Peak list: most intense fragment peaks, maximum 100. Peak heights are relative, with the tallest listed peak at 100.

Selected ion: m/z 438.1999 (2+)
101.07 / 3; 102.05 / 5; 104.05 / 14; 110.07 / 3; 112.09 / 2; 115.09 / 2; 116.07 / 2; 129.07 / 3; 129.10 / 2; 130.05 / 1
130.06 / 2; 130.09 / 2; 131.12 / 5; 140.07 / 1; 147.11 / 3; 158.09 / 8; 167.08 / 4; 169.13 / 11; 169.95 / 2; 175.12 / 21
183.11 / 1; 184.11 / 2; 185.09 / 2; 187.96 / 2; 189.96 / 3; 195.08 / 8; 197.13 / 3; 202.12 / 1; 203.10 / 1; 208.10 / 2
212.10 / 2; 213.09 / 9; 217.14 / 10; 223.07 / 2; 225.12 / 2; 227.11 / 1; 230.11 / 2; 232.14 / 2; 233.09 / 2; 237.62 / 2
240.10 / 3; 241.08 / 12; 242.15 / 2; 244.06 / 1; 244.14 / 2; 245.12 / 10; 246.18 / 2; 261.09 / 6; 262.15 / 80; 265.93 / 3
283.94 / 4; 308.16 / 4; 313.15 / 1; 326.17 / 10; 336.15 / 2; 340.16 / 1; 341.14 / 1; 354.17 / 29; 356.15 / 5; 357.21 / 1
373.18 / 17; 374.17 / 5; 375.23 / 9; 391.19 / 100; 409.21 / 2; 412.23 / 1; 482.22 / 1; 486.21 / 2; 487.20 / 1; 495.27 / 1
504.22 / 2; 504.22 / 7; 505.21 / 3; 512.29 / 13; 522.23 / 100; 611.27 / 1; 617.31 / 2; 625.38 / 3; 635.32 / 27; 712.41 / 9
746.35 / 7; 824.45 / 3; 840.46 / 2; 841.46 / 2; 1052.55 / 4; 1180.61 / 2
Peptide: [Gln->pyro-Glu]-QEIAEM[Oxidation]R, 85%
PTMs: cyclisation to pyroglutamate on the N-terminus and oxidation on M6 | Calculated monoisotopic mass: 874.3855 Da | Mass error: -0.3 ppm | Order taken from the database: Q1-E2, A4-M6
Peak labels: y4+ at 522.23 | b3+ at 354.17 | y5+ at 635.32 | y1+ at 175.12 | Imm-M at 104.05 | b2+ at 241.08 | a3+ at 326.17 | a2+ at 213.09 | y1-NH3+ at 158.09 | y6-H2O+ at 746.35 | y4-H2O+ at 504.22 | y6-NH3++ at 374.17 | Imm-E at 102.05 | y4-NH3+ at 505.21 | Imm-Q at 101.07 | b2-H2O+ at 223.07 | b3-H2O+ at 336.15 | Imm-R-NH3 at 112.09 | y5-H2O+ at 617.31

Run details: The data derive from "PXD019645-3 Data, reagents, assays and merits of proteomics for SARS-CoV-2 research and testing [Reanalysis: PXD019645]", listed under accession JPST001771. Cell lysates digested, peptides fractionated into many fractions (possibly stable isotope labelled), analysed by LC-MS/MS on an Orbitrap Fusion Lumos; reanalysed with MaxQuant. Sample details: material: cells. The enzyme used for digestion was trypsin. Spectra from Orbitrap Fusion Lumos.